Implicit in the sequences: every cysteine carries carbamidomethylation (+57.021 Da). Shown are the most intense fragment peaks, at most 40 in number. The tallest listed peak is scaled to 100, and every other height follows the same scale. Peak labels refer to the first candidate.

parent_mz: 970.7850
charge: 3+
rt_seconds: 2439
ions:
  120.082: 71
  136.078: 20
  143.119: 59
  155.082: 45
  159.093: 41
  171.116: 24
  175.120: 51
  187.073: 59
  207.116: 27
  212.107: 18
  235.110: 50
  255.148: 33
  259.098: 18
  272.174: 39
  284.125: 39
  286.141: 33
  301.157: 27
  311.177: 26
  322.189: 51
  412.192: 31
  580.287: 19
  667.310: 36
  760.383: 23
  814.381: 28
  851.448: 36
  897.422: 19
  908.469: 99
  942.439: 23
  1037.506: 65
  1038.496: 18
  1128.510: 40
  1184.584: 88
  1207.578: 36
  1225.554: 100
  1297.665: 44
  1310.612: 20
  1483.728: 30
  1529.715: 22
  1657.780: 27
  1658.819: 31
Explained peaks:
175.120,y1 +R
322.189,y2 +F
667.310,y5 +SEE
814.381,y6 +F
942.439,y7 +Q
1128.510,y9 +GE
1225.554,y10 +P
171.116,b2 +GI
286.141,b3 +D
897.422,b7
1207.578,b10 +PVN
143.119,a2
284.125,internal EPG
120.082,imm(F)
136.078,imm(Y)
Top candidate: GIDYEYRPVNMFAEPGEQFSEEFR
Probability: 90%
Calculated mass: 2909.2967 Da
Matched intensity: 40%
Bond coverage: 11 of 23
Source protein: maleylacetoacetate isomerase (CSKR_111419, A0A8T1LXU6)
Protein positions: 26-49
Organism: Clonorchis sinensis
Stretches of unproven order: G1-I2, Y4-R7, P8-N10, M11-E14, G16-E17, S20-E22

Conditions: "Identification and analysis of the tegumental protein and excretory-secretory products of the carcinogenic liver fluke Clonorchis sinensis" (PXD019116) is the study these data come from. Organisms in this study: Rattus norvegicus and Clonorchis sinensis. Experimental condition: time: adult stage. The peptides come from proteins digested with trypsin. Instrument = LTQ Orbitrap Elite.